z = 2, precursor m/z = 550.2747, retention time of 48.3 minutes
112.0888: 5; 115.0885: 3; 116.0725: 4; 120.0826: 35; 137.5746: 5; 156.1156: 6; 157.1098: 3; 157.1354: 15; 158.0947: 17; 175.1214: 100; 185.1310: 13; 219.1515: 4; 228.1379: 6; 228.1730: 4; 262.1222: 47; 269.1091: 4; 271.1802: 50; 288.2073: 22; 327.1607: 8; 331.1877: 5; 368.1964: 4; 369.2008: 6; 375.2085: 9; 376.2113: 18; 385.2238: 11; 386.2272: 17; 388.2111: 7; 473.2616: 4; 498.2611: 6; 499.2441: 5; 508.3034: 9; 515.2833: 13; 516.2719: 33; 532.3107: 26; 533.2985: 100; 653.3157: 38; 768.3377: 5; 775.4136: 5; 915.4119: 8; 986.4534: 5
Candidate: LAFDPSMYR
Estimated probability: 99%
Close rivals: nothing close
Explained intensity: 37% | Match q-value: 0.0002 | From protein: Putative sugar-phosphate epimerase/isomerase (iolH, A0A1D2KWU2) | Taxon: Brochothrix thermosphacta | Order taken from the database: P5-Y8
Peak identities:
112.0888: 5 immonium R-NH3; 115.0885: 3 ?; 116.0725: 4 ?; 120.0826: 35 immonium F; 137.5746: 5 ?; 156.1156: 6 ?; 157.1098: 3 y1-H2O; 157.1354: 15 a2; 158.0947: 17 y1-NH3; 175.1214: 100 y1; 185.1310: 13 b2; 219.1515: 4 ?; 228.1379: 6 ?; 228.1730: 4 ?; 262.1222: 47 ?; 269.1091: 4 ?; 271.1802: 50 ?; 288.2073: 22 ?; 327.1607: 8 y5++; 331.1877: 5 ?; 368.1964: 4 ?; 369.2008: 6 ?; 375.2085: 9 ?; 376.2113: 18 ?; 385.2238: 11 ?; 386.2272: 17 ?; 388.2111: 7 ?; 473.2616: 4 ?; 498.2611: 6 ?; 499.2441: 5 ?; 508.3034: 9 ?; 515.2833: 13 ?; 516.2719: 33 ?; 532.3107: 26 ?; 533.2985: 100 ?; 653.3157: 38 y5; 768.3377: 5 y6; 775.4136: 5 ?; 915.4119: 8 y7; 986.4534: 5 y8

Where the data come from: Sample conditions: material: bacterial cells; medium: meat simulation medium; time: exponential growth phase. Digestion: trypsin. Peptides were fragmented with HCD and the spectra were recorded on Q Exactive HF-X.